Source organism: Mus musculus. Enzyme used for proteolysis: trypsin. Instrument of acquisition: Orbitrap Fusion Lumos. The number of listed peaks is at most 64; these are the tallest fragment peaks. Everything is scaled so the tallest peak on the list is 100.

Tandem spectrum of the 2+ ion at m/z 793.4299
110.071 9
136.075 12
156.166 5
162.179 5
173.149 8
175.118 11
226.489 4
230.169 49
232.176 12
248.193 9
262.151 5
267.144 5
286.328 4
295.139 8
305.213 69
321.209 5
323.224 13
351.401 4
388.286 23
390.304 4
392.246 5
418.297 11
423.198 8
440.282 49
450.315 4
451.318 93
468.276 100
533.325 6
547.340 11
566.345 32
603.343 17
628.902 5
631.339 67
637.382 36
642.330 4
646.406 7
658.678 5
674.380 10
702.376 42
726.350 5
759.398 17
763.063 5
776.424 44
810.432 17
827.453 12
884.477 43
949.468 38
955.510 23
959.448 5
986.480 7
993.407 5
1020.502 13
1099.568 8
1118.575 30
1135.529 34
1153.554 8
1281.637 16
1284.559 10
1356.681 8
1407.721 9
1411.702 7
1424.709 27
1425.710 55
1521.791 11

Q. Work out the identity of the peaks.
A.
* 451.318 = y1 +K[+304.2071]
* 566.345 = y2 +D
* 637.382 = y3 +A
* 827.453 = y4 +W[+3.9949]
* 884.477 = y5 +G
* 955.510 = y6 +A
* 1118.575 = y7 +Y
* 468.276 = b1 +[+304.2071]-Y
* 631.339 = b2 +Y
* 702.376 = b3 +A
* 759.398 = b4 +G
* 949.468 = b5 +W[+3.9949]
* 1020.502 = b6 +A
* 1135.529 = b7 +D
* 810.432 = y4-NH3
* 440.282 = a1
* 603.343 = a2
* 674.380 = a3
* 136.075 = imm. Y
* 305.213 = intact tag

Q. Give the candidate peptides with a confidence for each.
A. [+304.2071]-YYAGW[+3.9949]ADK[+304.2071]
Assignment confidence: good

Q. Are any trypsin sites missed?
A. The peptide contains none.